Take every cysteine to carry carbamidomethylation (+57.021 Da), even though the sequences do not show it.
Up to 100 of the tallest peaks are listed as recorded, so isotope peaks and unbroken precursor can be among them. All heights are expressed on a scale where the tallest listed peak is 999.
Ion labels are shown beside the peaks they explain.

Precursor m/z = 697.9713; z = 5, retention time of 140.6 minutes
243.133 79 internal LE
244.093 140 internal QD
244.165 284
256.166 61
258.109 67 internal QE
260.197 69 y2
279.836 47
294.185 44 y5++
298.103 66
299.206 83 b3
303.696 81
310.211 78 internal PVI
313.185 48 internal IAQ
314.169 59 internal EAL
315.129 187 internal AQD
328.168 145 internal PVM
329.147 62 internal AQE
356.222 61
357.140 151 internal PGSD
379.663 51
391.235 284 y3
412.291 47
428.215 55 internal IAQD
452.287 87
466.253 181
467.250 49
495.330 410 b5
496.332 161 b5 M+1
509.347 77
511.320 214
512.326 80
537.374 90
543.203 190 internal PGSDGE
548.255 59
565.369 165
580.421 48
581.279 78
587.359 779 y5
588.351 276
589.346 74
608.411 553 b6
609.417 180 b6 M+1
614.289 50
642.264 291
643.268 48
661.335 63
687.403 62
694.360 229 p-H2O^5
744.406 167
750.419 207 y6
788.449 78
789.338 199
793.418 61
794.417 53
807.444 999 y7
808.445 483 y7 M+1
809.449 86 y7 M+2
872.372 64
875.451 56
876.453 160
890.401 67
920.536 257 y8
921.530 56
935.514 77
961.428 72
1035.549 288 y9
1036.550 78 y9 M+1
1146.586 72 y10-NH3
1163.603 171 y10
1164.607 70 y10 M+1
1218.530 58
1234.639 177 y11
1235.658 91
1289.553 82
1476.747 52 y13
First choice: AKVPVIPGSDGEVFTAQEALEIAQDIGYPVMLK [strong]
PTMs: none; Molecular formula: C158H253N37O49S; Mass error: +1.1 ppm; Explained intensity: 63%; Cleavages seen: 13 of 32; Measured neutral mass: 3484.820 Da; Order not fixed by the main ion series: A1-V3, P4-V5, P7-L20, E21-I22, P29-V30, L32-K33

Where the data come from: The material is from Streptococcus mutans serotype C. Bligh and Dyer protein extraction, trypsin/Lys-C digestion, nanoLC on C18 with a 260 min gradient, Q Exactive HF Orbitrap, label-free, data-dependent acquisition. Protease used: trypsin. The instrument used was Q Exactive HF.